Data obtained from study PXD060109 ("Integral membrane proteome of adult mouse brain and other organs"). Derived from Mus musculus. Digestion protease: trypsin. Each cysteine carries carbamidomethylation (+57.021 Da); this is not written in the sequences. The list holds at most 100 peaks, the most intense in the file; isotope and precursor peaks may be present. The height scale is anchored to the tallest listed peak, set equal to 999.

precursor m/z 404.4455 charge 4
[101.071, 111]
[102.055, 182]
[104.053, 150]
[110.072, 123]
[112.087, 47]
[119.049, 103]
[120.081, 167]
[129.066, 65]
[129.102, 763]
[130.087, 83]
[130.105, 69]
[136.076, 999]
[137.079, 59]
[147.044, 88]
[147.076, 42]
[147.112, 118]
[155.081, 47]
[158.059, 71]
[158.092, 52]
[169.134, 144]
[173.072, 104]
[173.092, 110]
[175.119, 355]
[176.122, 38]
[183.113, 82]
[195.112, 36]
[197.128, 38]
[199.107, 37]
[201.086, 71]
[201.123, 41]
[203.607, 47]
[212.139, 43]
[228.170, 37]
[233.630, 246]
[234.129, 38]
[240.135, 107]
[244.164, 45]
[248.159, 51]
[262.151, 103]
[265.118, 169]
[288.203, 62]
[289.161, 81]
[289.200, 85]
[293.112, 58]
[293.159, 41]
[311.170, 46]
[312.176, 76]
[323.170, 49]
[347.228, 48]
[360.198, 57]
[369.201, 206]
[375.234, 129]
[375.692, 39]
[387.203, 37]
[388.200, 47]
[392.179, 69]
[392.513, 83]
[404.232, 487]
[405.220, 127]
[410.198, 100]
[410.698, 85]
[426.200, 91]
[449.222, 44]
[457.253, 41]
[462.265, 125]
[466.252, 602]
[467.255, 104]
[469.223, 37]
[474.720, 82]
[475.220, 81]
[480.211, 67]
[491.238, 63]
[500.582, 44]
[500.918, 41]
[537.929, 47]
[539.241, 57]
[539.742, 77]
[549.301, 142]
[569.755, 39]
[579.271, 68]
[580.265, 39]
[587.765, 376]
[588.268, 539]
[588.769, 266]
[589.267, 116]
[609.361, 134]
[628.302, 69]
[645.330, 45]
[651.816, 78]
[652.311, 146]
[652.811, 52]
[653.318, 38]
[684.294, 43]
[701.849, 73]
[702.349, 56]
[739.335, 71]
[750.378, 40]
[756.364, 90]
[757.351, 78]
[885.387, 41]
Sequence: YENLRDEQTPGHR
Posterior probability: 0.90
Other contenders: none
Mods: none
Molecular formula: C67H103N23O24
Monoisotopic mass: 1613.7546 Da
Share of listed intensity explained: 30%
Bond coverage: 5 of 12
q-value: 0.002
Organism: Mus musculus
Measured neutral mass: 1613.753 Da
Peak annotations: 175.119 y1, 312.176 y2, 369.201 y3, 466.252 y4, 233.630 y4^2+, 293.112 b2, 158.092 y1-NH3, 449.222 y4-NH3, 265.118 a2, 101.071 immonium Q, 102.055 immonium E, 110.072 immonium H, 112.087 immonium R-NH3, 136.076 immonium Y, 137.079 immonium Y iso1, 176.122 y1 iso1, 234.129 y4^2+ iso1, 467.255 y4 iso1